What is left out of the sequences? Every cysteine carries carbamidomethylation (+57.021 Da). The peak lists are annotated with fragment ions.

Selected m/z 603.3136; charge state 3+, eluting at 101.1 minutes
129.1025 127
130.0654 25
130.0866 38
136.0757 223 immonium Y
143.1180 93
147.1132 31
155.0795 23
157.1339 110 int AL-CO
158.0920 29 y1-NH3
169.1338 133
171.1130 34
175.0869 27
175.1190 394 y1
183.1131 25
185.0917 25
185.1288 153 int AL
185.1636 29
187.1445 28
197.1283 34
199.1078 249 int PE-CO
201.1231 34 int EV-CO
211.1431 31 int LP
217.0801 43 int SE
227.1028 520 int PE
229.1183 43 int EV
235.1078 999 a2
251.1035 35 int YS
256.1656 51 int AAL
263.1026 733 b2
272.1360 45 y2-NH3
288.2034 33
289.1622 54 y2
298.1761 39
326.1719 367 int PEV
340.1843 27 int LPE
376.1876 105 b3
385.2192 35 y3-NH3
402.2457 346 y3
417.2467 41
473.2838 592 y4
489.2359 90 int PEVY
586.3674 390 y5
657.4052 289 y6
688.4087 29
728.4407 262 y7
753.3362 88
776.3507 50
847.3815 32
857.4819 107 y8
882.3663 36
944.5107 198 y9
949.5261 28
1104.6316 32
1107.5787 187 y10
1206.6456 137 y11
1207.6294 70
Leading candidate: DFLPEVYSEAALALNR
Posterior probability: 0.99
Modifications: none; Formula: C82H126N20O26; Calculated monoisotopic mass: 1806.9152 Da; Explained intensity: 86%; Cleavages seen: 13 of 15; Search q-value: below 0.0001; Neutral mass: 1806.919 Da; Residues whose order the peaks leave open: D1-F2, P4-E5

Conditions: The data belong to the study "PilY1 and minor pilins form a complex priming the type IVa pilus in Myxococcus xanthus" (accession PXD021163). This sample is of Myxococcus xanthus DK 1622 origin. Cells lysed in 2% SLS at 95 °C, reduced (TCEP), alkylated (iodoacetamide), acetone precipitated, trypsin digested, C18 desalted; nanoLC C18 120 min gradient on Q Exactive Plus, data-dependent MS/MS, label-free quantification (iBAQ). The sample: strain: DK1622 derivative. Proteins were cut into peptides with trypsin.